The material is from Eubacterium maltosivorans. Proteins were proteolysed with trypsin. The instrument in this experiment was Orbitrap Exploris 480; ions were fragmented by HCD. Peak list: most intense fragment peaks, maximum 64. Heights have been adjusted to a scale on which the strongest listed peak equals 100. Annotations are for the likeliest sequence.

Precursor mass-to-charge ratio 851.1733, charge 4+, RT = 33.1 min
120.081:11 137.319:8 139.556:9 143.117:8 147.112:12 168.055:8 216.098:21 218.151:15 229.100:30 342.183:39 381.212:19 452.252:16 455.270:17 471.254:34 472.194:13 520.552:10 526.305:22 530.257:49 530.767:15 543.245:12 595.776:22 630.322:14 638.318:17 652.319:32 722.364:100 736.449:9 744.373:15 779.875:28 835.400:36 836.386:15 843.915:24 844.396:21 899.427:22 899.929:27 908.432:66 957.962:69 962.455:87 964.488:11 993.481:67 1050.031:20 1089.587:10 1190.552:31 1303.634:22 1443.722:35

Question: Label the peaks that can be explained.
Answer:
147.112: y1
218.151: y2
381.212: y3
452.252: y4
630.322: y12^2
1443.722: y14
722.364: y14^2
779.875: y15^2
843.915: y16^2
908.432: y17^2
957.962: y18^2
993.481: y19^2
1050.031: y20^2
216.098: b2
962.455: b9
530.257: b10^2
1190.552: b11
595.776: b11^2
1303.634: b12
652.319: b12^2
744.373: b14^2
835.400: y16-17^2
899.427: y17-18^2
229.100: internal-PM
342.183: internal-PML
455.270: internal-PMLI
526.305: internal-PMLIA
120.081: imm. F
899.929: y17-18^2 iso1

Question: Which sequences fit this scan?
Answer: SQFEKGEGVPMLIAVEQDPSGNTHDIGLAYAK, probability 99%

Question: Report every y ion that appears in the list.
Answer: y1, y2, y3, y4, y12, y14, y15, y16, y17, y18, y19 and y20.

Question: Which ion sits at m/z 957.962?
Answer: The ion at m/z 957.962 is y18^2, corresponding to the last 18 residues (VEQDPSGNTHDIGLAYAK), charge 2+.

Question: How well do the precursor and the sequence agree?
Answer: The deviation from the calculated m/z of 851.1725 is +0.9 ppm.